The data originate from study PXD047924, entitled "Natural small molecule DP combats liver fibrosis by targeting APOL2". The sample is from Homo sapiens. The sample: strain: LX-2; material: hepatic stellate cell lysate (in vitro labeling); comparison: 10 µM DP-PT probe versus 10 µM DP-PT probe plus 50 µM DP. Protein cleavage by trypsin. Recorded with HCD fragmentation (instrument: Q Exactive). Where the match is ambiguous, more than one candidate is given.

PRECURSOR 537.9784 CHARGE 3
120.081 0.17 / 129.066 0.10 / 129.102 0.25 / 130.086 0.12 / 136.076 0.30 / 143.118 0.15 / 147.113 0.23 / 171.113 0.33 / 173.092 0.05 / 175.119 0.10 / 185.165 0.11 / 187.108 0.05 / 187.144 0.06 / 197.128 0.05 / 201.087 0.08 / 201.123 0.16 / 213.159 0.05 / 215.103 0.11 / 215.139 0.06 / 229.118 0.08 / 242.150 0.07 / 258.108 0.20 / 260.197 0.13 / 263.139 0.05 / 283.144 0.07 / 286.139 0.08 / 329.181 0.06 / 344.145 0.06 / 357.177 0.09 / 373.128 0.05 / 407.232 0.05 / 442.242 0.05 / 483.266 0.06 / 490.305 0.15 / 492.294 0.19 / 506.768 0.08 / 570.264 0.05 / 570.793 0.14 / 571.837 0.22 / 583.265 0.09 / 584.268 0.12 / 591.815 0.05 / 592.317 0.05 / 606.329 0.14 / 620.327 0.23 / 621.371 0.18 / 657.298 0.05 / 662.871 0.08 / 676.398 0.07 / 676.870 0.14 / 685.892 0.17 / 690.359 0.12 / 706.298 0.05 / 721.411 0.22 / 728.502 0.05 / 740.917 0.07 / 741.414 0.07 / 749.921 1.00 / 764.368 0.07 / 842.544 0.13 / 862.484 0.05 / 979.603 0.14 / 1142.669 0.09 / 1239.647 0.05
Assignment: none found
Neutral mass: 1610.913 Da